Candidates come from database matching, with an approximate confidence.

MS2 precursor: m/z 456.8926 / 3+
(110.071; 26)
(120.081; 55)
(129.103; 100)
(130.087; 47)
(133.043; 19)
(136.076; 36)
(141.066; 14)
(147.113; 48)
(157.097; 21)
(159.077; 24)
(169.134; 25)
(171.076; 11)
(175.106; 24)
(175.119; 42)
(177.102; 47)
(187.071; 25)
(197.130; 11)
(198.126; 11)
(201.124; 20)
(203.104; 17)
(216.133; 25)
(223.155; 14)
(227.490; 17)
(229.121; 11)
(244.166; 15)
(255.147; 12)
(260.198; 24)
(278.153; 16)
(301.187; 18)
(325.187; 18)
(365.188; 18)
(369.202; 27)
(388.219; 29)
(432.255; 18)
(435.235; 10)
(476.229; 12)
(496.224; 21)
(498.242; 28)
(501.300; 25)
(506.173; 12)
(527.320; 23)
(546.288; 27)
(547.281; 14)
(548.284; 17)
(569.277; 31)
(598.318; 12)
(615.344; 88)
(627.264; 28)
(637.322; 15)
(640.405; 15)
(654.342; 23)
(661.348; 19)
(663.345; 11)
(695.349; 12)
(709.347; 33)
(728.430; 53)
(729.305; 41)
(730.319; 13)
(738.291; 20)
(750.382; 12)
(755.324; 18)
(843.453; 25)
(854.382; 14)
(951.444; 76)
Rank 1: TTSKPVQMMSMK - high
Chemical formula: C56H101N15O18S3 | Matched intensity: 29% | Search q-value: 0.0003 | Organism: Bos taurus
Annotation: y1 147.113 | y2 278.153 | y3 365.188 | y4 496.224 | y5 627.264 | y6 755.324 | y7 854.382 | y8 951.444 | y8(2+) 476.229 | b2 203.104 | y1-H2O 129.103 | y1-NH3 130.087 | y6-NH3 738.291 | a2 175.106 | PVQ internal 325.187
Likely also present: ADINISGPK, 2+, precursor 457.75. Ions: b2 187.071 | y2 244.166 | y3 301.187 | y4 388.219 | y5 501.300 | y6 615.344 | y7 728.430 | y8 843.453

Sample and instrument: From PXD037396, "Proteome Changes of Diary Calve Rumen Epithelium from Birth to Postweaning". The sample comes from Bos taurus. Recorded for this sample: strain: Holstein; material: rumen epithelium. For digestion, trypsin was used. Instrument and fragmentation method: Q Exactive HF, HCD.